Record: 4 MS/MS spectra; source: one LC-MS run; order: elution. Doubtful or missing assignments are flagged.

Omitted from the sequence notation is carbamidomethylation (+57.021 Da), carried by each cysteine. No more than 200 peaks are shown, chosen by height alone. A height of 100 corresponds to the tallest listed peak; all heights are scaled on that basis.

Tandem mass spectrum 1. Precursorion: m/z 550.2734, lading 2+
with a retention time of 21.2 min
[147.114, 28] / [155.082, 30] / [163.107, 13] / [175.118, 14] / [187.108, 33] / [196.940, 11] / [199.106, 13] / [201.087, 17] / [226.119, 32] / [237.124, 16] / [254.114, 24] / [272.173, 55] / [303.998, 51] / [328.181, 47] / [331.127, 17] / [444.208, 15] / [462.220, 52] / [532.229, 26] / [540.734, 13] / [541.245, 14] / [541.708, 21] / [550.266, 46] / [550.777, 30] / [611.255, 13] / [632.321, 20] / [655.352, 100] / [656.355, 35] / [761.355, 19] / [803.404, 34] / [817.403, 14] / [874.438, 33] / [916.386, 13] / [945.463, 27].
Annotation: none made
Proposed peptide: no confident match

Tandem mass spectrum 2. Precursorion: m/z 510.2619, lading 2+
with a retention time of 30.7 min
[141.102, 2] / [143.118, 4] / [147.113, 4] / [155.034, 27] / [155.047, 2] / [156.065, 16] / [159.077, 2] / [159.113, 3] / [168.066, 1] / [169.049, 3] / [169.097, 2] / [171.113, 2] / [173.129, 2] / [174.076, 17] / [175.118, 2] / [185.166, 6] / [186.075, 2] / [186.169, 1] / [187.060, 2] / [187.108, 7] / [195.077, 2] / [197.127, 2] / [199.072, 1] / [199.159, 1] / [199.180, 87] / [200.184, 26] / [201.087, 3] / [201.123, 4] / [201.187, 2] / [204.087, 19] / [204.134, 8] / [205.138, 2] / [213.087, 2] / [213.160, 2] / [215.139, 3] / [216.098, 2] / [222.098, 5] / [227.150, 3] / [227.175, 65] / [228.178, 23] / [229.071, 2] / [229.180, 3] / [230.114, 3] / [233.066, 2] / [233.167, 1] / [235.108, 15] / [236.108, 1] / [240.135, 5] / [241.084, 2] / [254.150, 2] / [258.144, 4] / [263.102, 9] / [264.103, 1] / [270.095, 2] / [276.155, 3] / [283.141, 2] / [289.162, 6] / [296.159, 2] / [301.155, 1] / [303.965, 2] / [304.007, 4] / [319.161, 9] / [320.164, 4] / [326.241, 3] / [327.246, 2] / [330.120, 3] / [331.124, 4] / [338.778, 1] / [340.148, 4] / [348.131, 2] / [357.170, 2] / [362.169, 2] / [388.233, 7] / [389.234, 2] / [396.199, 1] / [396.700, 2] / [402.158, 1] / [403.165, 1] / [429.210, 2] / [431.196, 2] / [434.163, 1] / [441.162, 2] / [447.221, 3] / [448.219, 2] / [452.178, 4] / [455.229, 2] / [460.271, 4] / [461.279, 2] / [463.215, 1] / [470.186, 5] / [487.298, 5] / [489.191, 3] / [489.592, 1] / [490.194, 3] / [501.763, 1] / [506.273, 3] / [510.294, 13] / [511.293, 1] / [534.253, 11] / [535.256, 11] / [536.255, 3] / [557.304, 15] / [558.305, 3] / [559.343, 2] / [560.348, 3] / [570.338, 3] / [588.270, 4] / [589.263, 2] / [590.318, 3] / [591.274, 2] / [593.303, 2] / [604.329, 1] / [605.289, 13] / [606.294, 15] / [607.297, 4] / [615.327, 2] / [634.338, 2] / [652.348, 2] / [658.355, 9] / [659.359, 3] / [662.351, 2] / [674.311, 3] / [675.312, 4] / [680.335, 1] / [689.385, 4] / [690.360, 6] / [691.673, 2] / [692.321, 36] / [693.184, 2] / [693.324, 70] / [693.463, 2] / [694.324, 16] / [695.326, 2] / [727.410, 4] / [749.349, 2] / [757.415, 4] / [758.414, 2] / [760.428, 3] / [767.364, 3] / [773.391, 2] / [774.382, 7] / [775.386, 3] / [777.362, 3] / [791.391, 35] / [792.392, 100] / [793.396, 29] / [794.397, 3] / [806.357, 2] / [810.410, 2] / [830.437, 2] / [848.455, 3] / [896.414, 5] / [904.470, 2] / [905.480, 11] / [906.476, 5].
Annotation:
235.108 a2
557.304 y5
658.355 y6
263.102 b2
757.415 y7
147.113 y1
258.144 y2-NH3
558.305 y5 isotope
659.359 y6 isotope
758.414 y7 isotope
362.169 b3
463.215 b4
264.103 b2 isotope
Proposed peptide: DFVTPGQQK [30%]

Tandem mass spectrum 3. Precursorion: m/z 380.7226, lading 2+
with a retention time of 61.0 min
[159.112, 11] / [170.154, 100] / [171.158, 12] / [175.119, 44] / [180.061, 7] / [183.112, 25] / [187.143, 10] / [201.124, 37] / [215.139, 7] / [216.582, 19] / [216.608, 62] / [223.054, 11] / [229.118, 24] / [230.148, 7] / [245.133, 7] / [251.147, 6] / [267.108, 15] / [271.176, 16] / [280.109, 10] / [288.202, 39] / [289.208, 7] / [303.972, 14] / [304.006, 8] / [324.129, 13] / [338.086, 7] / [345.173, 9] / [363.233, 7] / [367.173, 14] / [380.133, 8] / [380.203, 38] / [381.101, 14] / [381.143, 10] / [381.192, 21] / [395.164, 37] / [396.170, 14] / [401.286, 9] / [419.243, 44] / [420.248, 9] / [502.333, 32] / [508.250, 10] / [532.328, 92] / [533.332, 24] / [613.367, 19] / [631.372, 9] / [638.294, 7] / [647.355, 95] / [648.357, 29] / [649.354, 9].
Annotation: none made
Proposed peptide: none found

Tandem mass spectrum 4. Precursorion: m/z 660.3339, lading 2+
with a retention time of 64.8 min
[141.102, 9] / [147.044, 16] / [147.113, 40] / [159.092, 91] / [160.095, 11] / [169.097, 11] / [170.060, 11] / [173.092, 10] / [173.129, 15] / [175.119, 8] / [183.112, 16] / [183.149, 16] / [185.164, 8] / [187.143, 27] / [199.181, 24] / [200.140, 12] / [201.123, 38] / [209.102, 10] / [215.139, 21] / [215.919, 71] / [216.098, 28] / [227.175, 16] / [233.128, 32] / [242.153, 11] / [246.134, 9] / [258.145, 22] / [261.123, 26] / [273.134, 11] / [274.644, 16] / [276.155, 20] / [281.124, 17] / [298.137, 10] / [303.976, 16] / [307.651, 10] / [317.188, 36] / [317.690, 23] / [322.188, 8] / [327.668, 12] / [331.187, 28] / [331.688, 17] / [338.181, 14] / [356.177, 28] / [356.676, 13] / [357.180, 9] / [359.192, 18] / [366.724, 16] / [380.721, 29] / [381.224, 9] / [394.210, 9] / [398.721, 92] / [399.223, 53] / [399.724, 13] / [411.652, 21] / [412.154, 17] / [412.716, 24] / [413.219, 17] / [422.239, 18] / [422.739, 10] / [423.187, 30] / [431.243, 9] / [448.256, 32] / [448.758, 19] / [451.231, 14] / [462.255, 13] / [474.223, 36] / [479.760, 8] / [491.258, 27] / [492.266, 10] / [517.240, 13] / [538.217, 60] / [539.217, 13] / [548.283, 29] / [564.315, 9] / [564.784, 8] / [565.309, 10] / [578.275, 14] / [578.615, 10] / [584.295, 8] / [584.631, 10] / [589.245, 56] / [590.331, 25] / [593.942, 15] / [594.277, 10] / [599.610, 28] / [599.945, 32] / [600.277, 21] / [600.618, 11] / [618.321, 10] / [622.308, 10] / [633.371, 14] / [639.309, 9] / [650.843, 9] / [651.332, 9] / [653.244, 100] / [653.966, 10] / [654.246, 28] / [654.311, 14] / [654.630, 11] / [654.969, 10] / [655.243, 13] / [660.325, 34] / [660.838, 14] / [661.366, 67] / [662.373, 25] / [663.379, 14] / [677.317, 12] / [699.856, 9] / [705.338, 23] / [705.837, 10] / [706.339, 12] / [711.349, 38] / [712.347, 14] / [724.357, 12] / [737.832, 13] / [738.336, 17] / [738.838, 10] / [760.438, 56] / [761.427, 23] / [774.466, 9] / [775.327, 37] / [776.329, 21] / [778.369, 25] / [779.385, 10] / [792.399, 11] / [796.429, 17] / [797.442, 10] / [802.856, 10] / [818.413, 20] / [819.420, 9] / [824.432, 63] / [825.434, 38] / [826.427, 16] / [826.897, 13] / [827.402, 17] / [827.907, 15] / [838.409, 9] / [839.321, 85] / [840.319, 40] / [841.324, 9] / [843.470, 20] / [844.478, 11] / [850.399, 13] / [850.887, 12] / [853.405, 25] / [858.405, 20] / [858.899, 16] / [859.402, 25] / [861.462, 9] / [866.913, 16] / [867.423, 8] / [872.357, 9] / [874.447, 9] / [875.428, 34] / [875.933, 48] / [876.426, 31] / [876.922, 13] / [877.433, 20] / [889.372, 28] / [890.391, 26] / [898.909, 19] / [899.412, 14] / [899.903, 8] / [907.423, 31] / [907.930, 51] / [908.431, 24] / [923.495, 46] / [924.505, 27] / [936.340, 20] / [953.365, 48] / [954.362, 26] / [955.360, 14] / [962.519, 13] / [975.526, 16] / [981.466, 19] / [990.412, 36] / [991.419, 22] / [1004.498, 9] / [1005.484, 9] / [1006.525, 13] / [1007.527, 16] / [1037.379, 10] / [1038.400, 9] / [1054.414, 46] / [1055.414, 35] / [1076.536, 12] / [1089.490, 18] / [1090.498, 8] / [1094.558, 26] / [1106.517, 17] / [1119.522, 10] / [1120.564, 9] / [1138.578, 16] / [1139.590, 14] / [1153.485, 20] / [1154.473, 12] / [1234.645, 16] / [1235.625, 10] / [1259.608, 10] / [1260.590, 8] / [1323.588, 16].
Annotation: none made
Proposed peptide: unknown
Seems to contain ions of: YPIEHGIITNWDDM(+15.99)EK (3+, m/z 659.64): y1 147.113, b2 261.123, y2 276.155, y4 538.217, y5 653.244, y6 839.321, b8 923.495, y7 953.365, y8 1054.414

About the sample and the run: Organism(s): Bos taurus. Recorded for this sample: material: hypothalamic arcuate nucleus. Digested with trypsin. MS2 spectra: HCD, acquired on Q Exactive HF.